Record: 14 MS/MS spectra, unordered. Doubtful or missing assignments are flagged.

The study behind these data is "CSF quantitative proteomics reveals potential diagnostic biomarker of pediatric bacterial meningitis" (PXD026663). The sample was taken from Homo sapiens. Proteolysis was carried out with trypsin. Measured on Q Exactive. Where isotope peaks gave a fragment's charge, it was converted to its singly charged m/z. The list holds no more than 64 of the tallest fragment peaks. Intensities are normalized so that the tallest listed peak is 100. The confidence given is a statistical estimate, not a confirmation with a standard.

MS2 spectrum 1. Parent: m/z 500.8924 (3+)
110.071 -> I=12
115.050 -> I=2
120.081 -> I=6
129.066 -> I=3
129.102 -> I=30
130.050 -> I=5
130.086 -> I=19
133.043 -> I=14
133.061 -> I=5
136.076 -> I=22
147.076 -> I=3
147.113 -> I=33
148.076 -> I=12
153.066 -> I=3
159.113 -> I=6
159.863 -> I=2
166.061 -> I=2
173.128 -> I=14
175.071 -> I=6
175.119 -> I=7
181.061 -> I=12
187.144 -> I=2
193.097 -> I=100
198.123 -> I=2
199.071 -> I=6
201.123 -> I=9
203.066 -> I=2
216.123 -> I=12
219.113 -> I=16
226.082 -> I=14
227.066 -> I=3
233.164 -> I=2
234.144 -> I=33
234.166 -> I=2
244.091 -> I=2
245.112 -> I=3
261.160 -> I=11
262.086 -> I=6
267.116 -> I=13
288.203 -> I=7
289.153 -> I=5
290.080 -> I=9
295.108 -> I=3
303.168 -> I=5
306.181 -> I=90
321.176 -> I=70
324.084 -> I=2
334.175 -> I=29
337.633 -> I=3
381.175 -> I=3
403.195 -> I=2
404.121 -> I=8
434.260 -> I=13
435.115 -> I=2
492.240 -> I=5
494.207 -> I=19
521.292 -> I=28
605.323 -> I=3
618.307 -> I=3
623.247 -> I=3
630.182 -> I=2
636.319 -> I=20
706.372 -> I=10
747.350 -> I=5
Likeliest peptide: [Carbamidomethyl]-YIC[Carbamidomethyl]ENQDSISSK
Confidence: favoured
Could also be: none close
Ion assignments:
mz,ion
147.113,y1
234.144,y2
321.176,y3
434.260,y4
521.292,y5
636.319,y6
334.175,b2
494.207,b3
623.247,b4
129.102,y1-H2O
130.086,y1-NH3
303.168,y3-H2O
618.307,y6-H2O
747.350,y7-NH3
193.097,a1
306.181,a2
147.076,int SS-CO
173.128,int SI-CO
175.071,int SS
201.123,int SI
203.066,int DS
226.082,int EN-H2O
244.091,int EN
262.086,int C[Carbamidomethyl]E-CO
290.080,int C[Carbamidomethyl]E
404.121,int C[Carbamidomethyl]EN
133.043,imm. C(cam)
136.076,imm. Y

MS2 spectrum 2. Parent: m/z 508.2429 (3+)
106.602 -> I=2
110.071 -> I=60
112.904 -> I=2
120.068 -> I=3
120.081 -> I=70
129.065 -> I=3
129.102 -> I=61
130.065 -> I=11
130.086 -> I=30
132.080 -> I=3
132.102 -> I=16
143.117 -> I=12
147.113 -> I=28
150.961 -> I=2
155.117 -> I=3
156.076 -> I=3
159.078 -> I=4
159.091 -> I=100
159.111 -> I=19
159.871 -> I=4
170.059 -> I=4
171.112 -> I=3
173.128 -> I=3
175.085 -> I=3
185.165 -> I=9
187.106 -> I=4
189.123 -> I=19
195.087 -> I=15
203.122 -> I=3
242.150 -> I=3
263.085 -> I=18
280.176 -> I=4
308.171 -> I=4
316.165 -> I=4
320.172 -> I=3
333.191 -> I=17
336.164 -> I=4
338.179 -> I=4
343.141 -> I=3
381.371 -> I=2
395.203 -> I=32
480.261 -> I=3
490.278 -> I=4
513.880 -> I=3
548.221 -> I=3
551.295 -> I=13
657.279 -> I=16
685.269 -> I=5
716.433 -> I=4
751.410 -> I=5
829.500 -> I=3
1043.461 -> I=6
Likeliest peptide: C[Pyro-carbamidomethyl]FKEHSSLAFWK
Confidence: favoured
Could also be: none close
Ion assignments:
mz,ion
147.113,y1
333.191,y2
480.261,y3
551.295,y4
751.410,y6
548.221,b4
685.269,b5
343.141,b5^2+
1043.461,b9
129.102,y1-H2O
130.086,y1-NH3
316.165,y2-NH3
263.085,a2
657.279,a5
395.203,int KEH
110.071,imm. H
120.081,imm. F
159.091,imm. W

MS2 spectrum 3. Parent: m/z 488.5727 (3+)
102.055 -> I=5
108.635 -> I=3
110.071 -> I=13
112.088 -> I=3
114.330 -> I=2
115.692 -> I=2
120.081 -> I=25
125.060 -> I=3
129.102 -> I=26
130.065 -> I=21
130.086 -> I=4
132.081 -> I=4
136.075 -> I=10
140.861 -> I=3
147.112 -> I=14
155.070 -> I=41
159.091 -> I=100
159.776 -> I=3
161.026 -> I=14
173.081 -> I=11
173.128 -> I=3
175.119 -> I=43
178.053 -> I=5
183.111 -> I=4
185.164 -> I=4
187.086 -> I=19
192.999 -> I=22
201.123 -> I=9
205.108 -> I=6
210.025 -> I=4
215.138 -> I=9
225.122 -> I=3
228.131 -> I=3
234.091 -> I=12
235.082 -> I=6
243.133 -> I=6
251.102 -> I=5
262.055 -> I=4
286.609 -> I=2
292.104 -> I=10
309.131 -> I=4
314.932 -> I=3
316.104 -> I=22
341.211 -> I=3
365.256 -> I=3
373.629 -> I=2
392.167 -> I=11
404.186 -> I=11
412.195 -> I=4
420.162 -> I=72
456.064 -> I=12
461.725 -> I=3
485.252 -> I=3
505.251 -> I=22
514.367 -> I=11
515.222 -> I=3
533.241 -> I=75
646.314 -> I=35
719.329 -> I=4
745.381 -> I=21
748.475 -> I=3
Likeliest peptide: HN[Ammonia-loss]GQIWVLENDR
Confidence: uncertain
Could also be: HNGQ[Ammonia-loss]IWVLENDR (outside chance)
Localization is not certain.
Ion assignments (best match):
mz,ion
175.119,y1
404.186,y3
646.314,y5
745.381,y6
235.082,b2
292.104,b3
420.162,b4
533.241,b5
719.329,b6
515.222,y4-H2O
392.167,a4
505.251,a5
215.138,int LE-CO
225.122,int LE-H2O
243.133,int LE
485.252,int GQIW
102.055,imm. E
110.071,imm. H
112.088,imm. R-NH3
159.091,imm. W

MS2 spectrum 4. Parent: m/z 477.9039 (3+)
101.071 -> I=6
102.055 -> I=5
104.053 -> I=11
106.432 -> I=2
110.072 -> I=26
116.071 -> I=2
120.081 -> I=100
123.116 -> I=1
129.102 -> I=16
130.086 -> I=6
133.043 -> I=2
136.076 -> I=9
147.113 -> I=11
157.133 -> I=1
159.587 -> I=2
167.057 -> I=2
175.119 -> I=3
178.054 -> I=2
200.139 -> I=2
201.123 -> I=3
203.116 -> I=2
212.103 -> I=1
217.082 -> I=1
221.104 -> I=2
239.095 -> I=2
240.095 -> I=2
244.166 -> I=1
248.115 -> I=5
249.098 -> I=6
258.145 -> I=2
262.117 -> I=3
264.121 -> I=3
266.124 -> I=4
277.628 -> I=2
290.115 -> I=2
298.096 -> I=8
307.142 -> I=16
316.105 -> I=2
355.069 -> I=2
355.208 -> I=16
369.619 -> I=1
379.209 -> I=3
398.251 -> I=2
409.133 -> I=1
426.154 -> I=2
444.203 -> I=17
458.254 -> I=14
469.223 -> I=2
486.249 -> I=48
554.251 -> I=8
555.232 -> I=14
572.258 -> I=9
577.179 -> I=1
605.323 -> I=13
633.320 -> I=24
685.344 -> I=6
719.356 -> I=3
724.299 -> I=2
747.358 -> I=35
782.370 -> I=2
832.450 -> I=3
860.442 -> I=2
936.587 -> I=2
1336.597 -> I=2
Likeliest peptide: [Formyl]-RLGMFNIQHC[Carbamidomethyl]K
Confidence: probable
Could also be: none close
Ion assignments:
mz,ion
147.113,y1
307.142,y2
444.203,y3
572.258,y4
685.344,y5
355.208,b3
486.249,b4
633.320,b5
747.358,b6
860.442,b7
129.102,y1-H2O
130.086,y1-NH3
290.115,y2-NH3
554.251,y4-H2O
555.232,y4-NH3
469.223,b4-NH3
458.254,a4
605.323,a5
832.450,a7
262.117,int FN
266.124,int QH
298.096,int HC[Carbamidomethyl]
379.209,int IQH
426.154,int QHC[Carbamidomethyl]
101.071,imm. Q
104.053,imm. M
110.072,imm. H
120.081,imm. F
133.043,imm. C(cam)

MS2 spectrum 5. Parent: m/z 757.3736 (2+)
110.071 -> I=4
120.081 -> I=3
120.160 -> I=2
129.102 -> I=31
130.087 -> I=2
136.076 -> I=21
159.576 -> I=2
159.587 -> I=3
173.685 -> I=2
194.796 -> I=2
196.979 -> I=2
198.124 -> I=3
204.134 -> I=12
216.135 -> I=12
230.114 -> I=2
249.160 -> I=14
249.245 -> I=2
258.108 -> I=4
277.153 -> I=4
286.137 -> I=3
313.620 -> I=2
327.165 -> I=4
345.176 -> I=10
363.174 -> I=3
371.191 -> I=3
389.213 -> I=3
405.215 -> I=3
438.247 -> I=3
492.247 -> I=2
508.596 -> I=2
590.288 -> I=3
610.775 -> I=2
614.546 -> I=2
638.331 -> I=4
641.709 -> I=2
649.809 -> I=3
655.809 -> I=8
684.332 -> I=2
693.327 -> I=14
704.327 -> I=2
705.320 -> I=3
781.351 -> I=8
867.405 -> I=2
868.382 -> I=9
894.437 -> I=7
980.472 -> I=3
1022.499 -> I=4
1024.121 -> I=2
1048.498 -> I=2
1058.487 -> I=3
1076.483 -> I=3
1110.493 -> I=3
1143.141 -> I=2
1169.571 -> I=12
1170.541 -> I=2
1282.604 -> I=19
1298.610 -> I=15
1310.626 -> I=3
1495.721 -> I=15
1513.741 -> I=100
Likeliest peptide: unassigned

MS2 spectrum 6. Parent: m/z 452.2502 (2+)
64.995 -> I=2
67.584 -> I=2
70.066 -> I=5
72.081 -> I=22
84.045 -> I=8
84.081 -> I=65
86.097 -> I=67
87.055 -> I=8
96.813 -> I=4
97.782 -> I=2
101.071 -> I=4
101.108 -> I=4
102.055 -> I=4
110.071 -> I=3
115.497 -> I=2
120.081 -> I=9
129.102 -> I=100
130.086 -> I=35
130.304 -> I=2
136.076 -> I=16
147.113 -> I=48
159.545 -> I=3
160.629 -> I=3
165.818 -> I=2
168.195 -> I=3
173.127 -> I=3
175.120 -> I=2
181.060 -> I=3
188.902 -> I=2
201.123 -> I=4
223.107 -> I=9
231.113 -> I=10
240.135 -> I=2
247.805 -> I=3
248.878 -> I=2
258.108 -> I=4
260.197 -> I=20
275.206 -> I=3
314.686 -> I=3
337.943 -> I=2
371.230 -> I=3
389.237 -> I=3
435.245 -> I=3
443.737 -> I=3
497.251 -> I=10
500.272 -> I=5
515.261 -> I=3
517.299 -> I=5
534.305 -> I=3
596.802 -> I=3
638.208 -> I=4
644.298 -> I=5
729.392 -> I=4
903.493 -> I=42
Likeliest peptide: Q[Ammonia-loss]FKQELK
Confidence: uncertain
Could also be: QFKQ[Ammonia-loss]ELK (outside chance)
Localization is not certain.
Ion assignments (best match):
mz,ion
147.113,y1
260.197,y2
389.237,y3
517.299,y4
515.261,b4
644.298,b5
129.102,y1-H2O
130.086,y1-NH3
371.230,y3-H2O
500.272,y4-NH3
314.686,y5-NH3^2+
497.251,b4-H2O
84.045,a1
231.113,a2
443.737,precursor-NH3^2+
903.493,precursor
258.108,int QE
84.081,imm. K-NH3
86.097,imm. L/I
101.071,imm. Q
101.108,imm. K
102.055,imm. E
120.081,imm. F

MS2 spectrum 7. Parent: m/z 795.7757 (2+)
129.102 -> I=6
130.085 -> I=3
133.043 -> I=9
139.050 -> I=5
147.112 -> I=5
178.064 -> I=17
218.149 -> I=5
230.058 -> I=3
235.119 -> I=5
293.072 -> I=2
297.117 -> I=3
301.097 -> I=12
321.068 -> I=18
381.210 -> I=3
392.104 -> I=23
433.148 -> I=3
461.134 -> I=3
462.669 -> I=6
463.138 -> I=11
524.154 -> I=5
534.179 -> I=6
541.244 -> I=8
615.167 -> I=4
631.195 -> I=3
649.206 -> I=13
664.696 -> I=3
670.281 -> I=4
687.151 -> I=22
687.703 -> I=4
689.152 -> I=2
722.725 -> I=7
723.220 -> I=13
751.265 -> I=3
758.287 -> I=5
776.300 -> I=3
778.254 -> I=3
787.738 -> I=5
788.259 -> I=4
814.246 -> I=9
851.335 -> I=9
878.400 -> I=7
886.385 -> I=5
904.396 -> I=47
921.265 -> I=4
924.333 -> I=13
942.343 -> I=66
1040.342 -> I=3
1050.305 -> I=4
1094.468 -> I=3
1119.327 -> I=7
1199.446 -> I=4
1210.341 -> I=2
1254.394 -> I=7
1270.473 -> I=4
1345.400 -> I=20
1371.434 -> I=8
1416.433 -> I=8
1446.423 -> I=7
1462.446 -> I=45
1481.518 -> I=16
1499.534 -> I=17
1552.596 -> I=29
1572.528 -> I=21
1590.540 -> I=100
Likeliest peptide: C[Carbamidomethyl]C[Carbamidomethyl]AAADPHEC[Carbamidomethyl]YAK with a calcium ion in place of two protons (+37.947 Da); the site is not settled
Confidence: probable
Could also be: none close
Ion assignments:
mz,ion
147.112,y1
218.149,y2
381.210,y3
541.244,y4
670.281,y5
904.396,y7
1199.446,y10
1270.473,y11
321.068,b2
392.104,b3
463.138,b4
534.179,b5
687.151,b6
921.265,b8
461.134,b8^2+
1050.305,b9
1210.341,b10
722.725,b12^2+
129.102,y1-H2O
130.085,y1-NH3
886.385,y7-H2O
1040.342,y8-NH3
133.043,a1
293.072,a2
1590.540,precursor
758.287,int PHEC[Carbamidomethyl]YA

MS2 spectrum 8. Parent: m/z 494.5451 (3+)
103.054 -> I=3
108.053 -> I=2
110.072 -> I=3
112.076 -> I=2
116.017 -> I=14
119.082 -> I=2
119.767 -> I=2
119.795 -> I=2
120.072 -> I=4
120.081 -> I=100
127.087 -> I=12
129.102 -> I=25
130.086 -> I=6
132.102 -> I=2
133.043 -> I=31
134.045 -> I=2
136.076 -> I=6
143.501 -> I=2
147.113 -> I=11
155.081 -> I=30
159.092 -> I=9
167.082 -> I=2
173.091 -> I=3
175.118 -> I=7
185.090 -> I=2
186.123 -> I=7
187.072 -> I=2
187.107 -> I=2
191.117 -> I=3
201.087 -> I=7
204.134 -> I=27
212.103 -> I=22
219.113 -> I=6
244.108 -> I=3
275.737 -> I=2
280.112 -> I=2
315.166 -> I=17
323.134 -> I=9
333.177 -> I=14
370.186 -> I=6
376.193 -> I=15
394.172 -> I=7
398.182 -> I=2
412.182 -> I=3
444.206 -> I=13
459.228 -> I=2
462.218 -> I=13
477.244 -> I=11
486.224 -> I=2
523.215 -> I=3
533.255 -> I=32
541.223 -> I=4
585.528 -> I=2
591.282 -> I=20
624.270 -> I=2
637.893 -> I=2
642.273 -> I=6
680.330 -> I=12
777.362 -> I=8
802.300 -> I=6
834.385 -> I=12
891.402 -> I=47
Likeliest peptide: ADD[Dehydrated]KETC[Carbamidomethyl]FAEEGK
Confidence: favoured
Could also be: AD[Dehydrated]DKETC[Carbamidomethyl]FAEEGK (outside chance); ADDKE[Dehydrated]TC[Carbamidomethyl]FAEEGK (outside chance)
Localization is not certain.
Ion assignments (best match):
mz,ion
147.113,y1
204.134,y2
333.177,y3
462.218,y4
533.255,y5
680.330,y6
187.072,b2
412.182,b4
541.223,b5
642.273,b6
802.300,b7
129.102,y1-H2O
130.086,y1-NH3
186.123,y2-H2O
187.107,y2-NH3
315.166,y3-H2O
444.206,y4-H2O
394.172,b4-H2O
523.215,b5-H2O
173.091,int AE-CO
191.117,int FA-CO
201.087,int AE
219.113,int FA
120.081,imm. F
133.043,imm. C(cam)
134.045,imm. C(cam) isotope

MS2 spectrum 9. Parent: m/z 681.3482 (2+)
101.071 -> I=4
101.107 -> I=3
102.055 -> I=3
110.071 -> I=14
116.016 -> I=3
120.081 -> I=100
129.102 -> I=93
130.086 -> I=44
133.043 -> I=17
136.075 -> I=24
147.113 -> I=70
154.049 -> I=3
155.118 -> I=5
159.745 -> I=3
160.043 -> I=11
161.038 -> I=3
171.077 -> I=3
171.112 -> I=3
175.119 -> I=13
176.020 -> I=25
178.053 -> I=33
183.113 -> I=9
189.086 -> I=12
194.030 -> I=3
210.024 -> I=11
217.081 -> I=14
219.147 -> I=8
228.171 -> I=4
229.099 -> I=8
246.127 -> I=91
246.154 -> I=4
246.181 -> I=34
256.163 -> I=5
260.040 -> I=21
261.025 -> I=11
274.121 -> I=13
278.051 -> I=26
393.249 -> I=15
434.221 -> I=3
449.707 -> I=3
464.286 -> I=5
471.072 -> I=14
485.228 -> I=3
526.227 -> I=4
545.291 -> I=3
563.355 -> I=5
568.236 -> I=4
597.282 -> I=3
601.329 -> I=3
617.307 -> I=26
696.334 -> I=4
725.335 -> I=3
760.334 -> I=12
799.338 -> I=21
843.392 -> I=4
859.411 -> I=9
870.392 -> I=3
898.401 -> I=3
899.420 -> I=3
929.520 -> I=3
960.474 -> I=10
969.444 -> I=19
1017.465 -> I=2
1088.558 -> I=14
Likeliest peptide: C[Carbamidomethyl]LKD[Dehydrated]GAGDVAFVK
Confidence: uncertain
Could also be: C[Carbamidomethyl]LKDGAGD[Dehydrated]VAFVK (uncertain)
Localization is not certain.
Ion assignments (best match):
mz,ion
147.113,y1
246.181,y2
393.249,y3
464.286,y4
563.355,y5
960.474,y10
601.329,y12^2+
274.121,b2
799.338,b8
898.401,b9
449.707,b9^2+
969.444,b10
485.228,b10^2+
129.102,y1-H2O
130.086,y1-NH3
228.171,y2-H2O
133.043,a1
246.127,a2
171.112,int VA
101.107,imm. K
120.081,imm. F

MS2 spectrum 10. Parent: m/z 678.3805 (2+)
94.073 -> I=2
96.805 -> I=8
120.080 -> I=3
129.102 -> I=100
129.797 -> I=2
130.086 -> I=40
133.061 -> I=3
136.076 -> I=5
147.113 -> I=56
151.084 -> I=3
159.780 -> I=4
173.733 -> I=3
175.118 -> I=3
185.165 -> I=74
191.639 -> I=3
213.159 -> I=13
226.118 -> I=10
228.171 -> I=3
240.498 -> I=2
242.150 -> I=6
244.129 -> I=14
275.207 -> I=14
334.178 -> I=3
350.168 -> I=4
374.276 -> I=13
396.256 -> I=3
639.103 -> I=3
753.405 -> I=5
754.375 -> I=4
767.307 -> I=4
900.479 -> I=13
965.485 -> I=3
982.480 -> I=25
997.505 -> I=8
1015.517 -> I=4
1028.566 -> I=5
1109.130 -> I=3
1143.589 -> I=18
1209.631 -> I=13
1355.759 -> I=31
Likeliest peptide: LVDKFLEDVKK and a sodium ion in place of a proton (+21.982 Da), position not fixed by the fragments
Confidence: probable
Could also be: none close
Ion assignments:
mz,ion
147.113,y1
275.207,y2
374.276,y3
753.405,y6
900.479,y7
1028.566,y8
1143.589,y9
213.159,b2
982.480,b8
1209.631,b10
129.102,y1-H2O
130.086,y1-NH3
185.165,a2
228.171,int VK
244.129,int DK
120.080,imm. F

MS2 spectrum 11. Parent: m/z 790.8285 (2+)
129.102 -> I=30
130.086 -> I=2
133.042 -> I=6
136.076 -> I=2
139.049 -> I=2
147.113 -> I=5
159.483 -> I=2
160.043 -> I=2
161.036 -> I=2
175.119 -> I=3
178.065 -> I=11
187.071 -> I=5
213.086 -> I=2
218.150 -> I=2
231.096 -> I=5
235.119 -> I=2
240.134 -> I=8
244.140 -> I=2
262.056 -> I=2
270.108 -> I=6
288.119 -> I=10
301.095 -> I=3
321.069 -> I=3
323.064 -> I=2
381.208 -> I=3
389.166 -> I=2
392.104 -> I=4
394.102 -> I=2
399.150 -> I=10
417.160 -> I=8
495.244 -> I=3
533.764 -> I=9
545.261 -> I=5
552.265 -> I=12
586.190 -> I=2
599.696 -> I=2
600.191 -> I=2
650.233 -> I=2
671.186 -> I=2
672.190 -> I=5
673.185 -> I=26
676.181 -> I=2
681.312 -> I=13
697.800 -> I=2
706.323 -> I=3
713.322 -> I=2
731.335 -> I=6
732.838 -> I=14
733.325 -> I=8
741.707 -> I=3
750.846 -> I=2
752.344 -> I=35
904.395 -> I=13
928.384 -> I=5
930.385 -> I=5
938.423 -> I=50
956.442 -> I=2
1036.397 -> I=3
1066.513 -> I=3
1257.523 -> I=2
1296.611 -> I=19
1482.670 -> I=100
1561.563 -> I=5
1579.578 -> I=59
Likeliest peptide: ADTEKWAEGGGHS[Phospho]R
Confidence: probable
Could also be: none close
Ion assignments:
mz,ion
175.119,y1
650.233,y6
1036.397,y9
697.800,y12^2+
187.071,b2
288.119,b3
417.160,b4
545.261,b5
731.335,b6
244.140,y2-H3PO4
495.244,y5-H3PO4
552.265,y6-H3PO4
681.312,y7-H3PO4
752.344,y8-H3PO4
938.423,y9-H3PO4
1066.513,y10-H3PO4
533.764,y10-H3PO4^2+
1296.611,y12-H3PO4
706.323,y13-H3PO4^2+
270.108,b3-H2O
399.150,b4-H2O
713.322,b6-H2O
389.166,a4

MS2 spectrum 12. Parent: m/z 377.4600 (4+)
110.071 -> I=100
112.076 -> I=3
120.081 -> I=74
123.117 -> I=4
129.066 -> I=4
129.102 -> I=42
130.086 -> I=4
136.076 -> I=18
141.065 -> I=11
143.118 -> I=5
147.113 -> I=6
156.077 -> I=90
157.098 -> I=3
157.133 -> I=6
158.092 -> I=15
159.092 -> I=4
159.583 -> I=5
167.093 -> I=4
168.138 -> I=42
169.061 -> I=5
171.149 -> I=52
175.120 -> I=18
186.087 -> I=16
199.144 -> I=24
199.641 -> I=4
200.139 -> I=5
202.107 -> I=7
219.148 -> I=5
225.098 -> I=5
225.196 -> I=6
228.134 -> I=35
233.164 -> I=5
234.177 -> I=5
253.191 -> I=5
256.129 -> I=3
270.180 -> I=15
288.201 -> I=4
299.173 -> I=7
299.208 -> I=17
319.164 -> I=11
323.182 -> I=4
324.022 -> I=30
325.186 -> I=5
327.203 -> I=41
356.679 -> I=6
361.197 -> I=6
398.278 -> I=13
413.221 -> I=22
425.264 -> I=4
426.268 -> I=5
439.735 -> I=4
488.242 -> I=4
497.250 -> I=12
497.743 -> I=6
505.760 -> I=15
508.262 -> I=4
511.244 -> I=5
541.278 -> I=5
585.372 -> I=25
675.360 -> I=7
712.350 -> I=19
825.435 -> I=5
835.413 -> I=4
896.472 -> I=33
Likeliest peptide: VVAGVANALAH[Carbamidomethyl]KYH
Confidence: uncertain
Could also be: VVAGVANALAHK[Carbamidomethyl]YH (outside chance)
Localization is not certain.
Ion assignments (best match):
mz,ion
156.077,y1
712.350,y5
356.679,y5^2+
825.435,y6
413.221,y6^2+
896.472,y7
505.760,y8^2+
541.278,y9^2+
199.144,b2
270.180,b3
327.203,b4
426.268,b5
497.250,y8-NH3^2+
171.149,a2
299.208,a4
398.278,a5
129.066,int AG
129.102,int GV-CO
157.098,int GV
158.092,int AN-CO
186.087,int AN
228.134,int VAG
323.182,int H[Carbamidomethyl]K
110.071,imm. H
136.076,imm. Y

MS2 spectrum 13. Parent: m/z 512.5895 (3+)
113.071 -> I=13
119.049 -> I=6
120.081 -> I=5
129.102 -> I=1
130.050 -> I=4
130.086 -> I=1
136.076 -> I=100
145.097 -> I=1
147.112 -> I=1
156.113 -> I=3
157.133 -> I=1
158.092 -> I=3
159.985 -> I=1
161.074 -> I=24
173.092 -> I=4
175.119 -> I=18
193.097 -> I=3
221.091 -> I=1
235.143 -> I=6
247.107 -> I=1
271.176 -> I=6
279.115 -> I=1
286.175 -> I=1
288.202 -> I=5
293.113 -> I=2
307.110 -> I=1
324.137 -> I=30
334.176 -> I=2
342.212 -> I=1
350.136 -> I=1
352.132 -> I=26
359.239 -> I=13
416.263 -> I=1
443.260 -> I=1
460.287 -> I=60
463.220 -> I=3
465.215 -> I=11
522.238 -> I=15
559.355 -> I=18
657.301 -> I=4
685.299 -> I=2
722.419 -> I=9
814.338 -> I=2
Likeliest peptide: [Carbamidomethyl]-MYLGYEYVTAIR
Confidence: favoured
Could also be: none close
Ion assignments:
mz,ion
175.119,y1
288.202,y2
359.239,y3
460.287,y4
559.355,y5
722.419,y6
352.132,b2
465.215,b3
522.238,b4
685.299,b5
814.338,b6
158.092,y1-NH3
271.176,y2-NH3
342.212,y3-NH3
443.260,y4-NH3
161.074,a1
324.137,a2
657.301,a5
145.097,int TA-CO
173.092,int TA
193.097,int GY-CO
221.091,int GY
286.175,int TAI
293.113,int YE
334.176,int YLG
350.136,int GYE
463.220,int LGYE
136.076,imm. Y

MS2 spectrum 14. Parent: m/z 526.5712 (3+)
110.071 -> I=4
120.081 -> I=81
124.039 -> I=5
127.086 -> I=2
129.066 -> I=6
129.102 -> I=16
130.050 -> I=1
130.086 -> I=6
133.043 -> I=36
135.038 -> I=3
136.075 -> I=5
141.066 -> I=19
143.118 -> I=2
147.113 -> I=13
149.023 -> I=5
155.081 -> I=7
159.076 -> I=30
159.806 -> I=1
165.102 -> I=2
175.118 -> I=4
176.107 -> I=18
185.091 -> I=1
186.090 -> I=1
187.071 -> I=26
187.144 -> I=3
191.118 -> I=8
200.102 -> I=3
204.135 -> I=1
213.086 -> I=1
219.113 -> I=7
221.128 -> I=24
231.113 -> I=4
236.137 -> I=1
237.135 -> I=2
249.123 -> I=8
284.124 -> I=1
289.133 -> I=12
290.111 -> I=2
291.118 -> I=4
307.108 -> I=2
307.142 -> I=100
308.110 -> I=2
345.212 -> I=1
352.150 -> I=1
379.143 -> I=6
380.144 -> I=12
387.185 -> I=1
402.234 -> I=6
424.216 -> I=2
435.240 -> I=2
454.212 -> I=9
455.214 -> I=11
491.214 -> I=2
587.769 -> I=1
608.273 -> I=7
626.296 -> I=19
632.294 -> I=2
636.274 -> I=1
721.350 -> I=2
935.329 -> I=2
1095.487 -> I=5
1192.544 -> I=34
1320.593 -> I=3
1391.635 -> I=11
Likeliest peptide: GEAGAPGEEDIQGPTK and a sodium ion in place of a proton (+21.982 Da), position not fixed by the fragments
Confidence: probable
Could also be: none close
Ion assignments:
mz,ion
147.113,y1
345.212,y3
402.234,y4
455.214,y8^2+
1095.487,y10
1192.544,y11
632.294,y12^2+
1320.593,y13
1391.635,y14
187.071,b2
935.329,b10
129.102,y1-H2O
130.086,y1-NH3
587.769,y11-H2O^2+
159.076,a2
200.102,int AGA
284.124,int PGE
380.144,int E[Cation:Na]DI